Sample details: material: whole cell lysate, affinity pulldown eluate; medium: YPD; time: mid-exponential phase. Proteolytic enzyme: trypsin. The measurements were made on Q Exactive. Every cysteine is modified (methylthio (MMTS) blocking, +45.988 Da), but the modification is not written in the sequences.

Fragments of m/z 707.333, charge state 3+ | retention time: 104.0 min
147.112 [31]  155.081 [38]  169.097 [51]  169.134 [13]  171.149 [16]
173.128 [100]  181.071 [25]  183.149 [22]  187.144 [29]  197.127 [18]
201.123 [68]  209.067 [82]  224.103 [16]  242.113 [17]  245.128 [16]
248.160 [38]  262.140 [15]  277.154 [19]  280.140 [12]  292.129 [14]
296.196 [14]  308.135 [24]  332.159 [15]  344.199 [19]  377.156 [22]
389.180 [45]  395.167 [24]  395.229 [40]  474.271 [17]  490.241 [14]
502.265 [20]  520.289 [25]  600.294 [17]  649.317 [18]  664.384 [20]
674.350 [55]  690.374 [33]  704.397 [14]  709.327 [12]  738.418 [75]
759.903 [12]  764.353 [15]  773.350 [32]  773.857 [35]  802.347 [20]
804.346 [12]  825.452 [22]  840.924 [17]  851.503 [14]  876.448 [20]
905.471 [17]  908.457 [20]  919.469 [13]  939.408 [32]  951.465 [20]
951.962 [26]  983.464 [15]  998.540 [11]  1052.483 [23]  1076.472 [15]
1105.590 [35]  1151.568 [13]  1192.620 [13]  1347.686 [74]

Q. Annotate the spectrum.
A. {"y1": 147.112, "y2": 248.160, "y3": 395.229, "y6": 738.418, "y7": 851.503, "y8": 998.540, "y10": 1192.620, "y17++": 983.464, "b2": 155.081, "b3": 242.113, "y17-CH4SO++": 951.465, "b3-H2O": 224.103, "y17-CH4SO++ M+1": 951.962}

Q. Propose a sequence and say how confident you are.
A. GPSSDSM[Oxidation]HLGHM[Oxidation]IPFVFTK
Certainty: 0.99

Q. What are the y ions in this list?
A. y1, y2, y3, y6, y7, y8, y10 and y17.

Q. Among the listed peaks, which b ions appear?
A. b2 and b3.

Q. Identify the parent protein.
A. Tryptophan--tRNA ligase, cytoplasmic (WRS1, Q12109), residues 110 to 128.

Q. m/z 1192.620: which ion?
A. The peak at m/z 1192.620 is the ion y10, which here means the last 10 residues (GHMIPFVFTK), charge 1+.